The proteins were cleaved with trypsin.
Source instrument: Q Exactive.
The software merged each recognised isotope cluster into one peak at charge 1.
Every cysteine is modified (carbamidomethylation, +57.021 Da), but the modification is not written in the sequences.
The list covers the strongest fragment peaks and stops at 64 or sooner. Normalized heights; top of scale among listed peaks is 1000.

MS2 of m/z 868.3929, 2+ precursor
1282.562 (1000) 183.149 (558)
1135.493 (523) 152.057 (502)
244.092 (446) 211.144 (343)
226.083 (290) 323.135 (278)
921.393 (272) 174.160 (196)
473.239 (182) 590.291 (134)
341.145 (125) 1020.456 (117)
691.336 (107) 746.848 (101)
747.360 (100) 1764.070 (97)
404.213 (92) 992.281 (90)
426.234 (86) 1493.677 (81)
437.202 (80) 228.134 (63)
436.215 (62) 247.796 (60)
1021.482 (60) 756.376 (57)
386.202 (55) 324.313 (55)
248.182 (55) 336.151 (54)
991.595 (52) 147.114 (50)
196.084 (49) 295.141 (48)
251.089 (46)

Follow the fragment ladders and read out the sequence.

The precursor ion at m/z 868.3929 carries charge 2+, so its neutral mass is 1734.771 Da.

y ladder, read from the C-terminal end, beginning with water plus a proton (19.018):
y1 147.114: +128.096 = K
y3 404.213: +257.099 = tentatively A + W, or C(+57.02) + P, or E + Q, order unknown
y4 590.291: +186.078 = W
y5 691.336: +101.045 = T
y7 921.393: +230.057 = maybe D + D
y8 1020.456: +99.063 = V
y9 1135.493: +115.037 = D
y10 1282.562: +147.069 = F
From the end of the y ladder to the whole peptide (MH+): 453.22 = residues not identified by this step

We read the b series from the N-terminus, starting from a proton (1.007):
b2 244.092: +243.085 = tentatively D + Q, or E + N, or G + W, order unknown
b3 341.145: +97.053 = P

The complement of y 1282.562 lies 113.08 from b 341.145: L/I

Partial sequence: [gap 243.085]PLFDV[gap 230.057]TW[gap 257.099]K. I and L are not distinguished.

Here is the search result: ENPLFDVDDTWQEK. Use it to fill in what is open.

The gap of 243.085 is EN, calculated 243.086.
The gap of 230.057 is DD, calculated 230.054.
The gap of 257.099 is QE, calculated 257.101.
Total: 1734.774 Da calculated, 1734.771 Da from the precursor.

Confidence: 99%
Identified fragments: 1282.562 (y10); 183.149 (PL-28 internal); 1135.493 (y9); 244.092 (b2); 211.144 (PL internal); 226.083 (b2-18); 323.135 (b3-18); 921.393 (y7); 473.239 (PLFD internal); 590.291 (y4); 341.145 (b3); 1020.456 (y8); 691.336 (y5); 746.848 (y12^2); 404.213 (y3); 437.202 (b4-17); 436.215 (b4-18); 386.202 (y3-18); 147.114 (y1)